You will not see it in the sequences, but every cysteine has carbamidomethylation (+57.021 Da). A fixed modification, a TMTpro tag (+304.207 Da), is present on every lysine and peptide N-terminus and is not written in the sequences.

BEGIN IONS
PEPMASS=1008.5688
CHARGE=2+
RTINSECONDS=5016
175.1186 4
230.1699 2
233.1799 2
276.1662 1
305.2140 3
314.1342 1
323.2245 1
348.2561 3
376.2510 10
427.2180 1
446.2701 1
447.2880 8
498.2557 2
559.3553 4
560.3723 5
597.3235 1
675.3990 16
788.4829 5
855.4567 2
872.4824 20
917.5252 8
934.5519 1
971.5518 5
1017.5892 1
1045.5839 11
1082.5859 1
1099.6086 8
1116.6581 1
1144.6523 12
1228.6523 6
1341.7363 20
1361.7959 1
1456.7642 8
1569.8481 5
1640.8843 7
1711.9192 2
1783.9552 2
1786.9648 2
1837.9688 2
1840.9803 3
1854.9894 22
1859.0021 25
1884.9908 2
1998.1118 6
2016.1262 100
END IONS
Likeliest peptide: AALDLEQVPSELAVTR
Match confidence: 0.99
Mods: only the fixed ones; Molecular formula: C82[13C]7H151N21[15N]2O29; Theoretical neutral mass: 2015.1224 Da; Backbone bonds with an ion: 12 of 15; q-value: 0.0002; Protein match: Leucine-rich PPR motif-containing protein, mitochondrial (Lrpprc, Q5SGE0); Taxon: Rattus norvegicus; Residues the ladder does not order: P9-E11, A13-V14
Assigned peaks: 2016.1262: precursor, 872.4824: y8, 1341.7363: y12, 675.3990: b4, 1144.6523: b8, 1045.5839: b7, 376.2510: b1, 917.5252: b6, 1456.7642: y13, 1099.6086: y10, 447.2880: b2, 1640.8843: y15, 1228.6523: y11, 788.4829: b5, 971.5518: y9, 1569.8481: y14, 560.3723: b3, 559.3553: y5, 175.1186: y1, 348.2561: a1, 305.2140: cleaved tag, 855.4567: y8-NH3, 498.2557: internal PSELA, 1082.5859: y10-NH3, 597.3235: internal PSELAV, 1017.5892: a7, 427.2180: internal PSEL, 446.2701: y4, 314.1342: internal PSE, 276.1662: y2, 1116.6581: a8

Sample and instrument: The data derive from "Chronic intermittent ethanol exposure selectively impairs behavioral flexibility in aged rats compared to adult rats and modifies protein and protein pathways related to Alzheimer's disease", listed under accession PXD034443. The sample was taken from Rattus norvegicus. Experimental condition: material: hippocampus; time: aged (70 weeks old at start); tmt mix: ethanol gavage and water gavage rats; fraction: 20. Protease used: trypsin. The instrument was Q Exactive HF.